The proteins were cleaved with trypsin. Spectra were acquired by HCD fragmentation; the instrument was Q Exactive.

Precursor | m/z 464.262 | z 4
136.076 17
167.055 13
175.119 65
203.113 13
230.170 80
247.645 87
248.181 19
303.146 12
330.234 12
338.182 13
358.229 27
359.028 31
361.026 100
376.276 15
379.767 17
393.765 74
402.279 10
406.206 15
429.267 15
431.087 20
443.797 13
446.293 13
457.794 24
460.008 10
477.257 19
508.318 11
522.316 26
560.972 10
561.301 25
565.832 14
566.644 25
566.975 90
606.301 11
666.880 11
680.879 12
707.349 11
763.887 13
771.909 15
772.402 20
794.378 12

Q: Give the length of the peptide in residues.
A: 11 residues in total.

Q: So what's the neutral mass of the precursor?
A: 1853.019 Da, i.e. (m/z − 1.00728) × 4.

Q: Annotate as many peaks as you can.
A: {"175.119": "y_1", "247.645": "y_3^2", "406.206": "y_6^2", "358.229": "b_1", "429.267": "b_2", "393.765": "b_3^2", "457.794": "b_4^2", "522.316": "b_5^2", "565.832": "b_6^2", "680.879": "b_8^2", "477.257": "y_3-NH3", "606.301": "y_4-NH3", "707.349": "y_5-NH3", "794.378": "y_6-NH3", "330.234": "a_1", "460.008": "p-NH3^4", "136.076": "imm(Y)", "230.170": "whole tag"}

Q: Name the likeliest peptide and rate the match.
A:
1) [TMT6plex]-QAK[TMT6plex]QESTEYRR (99%)

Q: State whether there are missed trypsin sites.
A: The sequence shows 2: after K3 and R10.